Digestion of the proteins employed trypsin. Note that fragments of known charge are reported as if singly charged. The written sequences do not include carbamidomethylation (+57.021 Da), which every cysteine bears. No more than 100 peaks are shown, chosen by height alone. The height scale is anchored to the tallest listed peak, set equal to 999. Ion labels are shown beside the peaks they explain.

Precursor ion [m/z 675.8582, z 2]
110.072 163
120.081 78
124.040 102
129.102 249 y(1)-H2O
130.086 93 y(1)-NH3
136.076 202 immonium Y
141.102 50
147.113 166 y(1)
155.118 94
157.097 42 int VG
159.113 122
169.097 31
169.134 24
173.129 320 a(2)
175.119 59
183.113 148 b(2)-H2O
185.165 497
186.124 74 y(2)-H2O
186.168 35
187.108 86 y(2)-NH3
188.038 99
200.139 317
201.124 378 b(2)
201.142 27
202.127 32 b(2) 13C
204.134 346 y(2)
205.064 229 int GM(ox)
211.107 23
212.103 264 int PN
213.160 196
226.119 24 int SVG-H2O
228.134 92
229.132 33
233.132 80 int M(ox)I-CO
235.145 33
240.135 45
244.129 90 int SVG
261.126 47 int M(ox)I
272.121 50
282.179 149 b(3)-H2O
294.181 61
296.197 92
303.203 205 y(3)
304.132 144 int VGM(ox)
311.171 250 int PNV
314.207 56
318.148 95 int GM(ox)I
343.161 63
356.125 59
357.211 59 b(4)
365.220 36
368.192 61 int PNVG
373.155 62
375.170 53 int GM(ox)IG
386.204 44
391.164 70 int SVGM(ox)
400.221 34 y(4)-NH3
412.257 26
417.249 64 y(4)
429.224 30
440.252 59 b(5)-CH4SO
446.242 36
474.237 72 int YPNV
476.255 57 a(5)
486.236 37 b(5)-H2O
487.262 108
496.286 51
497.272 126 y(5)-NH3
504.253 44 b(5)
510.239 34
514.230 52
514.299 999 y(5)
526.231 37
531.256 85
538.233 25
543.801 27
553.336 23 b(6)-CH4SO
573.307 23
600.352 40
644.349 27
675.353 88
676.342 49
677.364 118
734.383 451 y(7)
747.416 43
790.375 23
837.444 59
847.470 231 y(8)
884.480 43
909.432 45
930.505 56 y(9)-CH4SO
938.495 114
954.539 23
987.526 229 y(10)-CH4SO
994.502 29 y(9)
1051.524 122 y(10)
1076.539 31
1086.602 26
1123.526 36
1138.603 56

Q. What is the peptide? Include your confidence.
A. LSVGM(ox)IGYPNVGK
Estimated confidence: confident
Alternatives: none found

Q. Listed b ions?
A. b2, b4 and b5.

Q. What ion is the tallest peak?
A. What appears at m/z 514.299 is y(5), namely the last 5 residues (PNVGK), charge 1+.

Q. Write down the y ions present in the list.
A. y1, y2, y3, y4, y5, y7, y8, y9 and y10.

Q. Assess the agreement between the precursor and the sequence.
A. The m/z should be 675.8579 in theory, so the error is +0.4 ppm.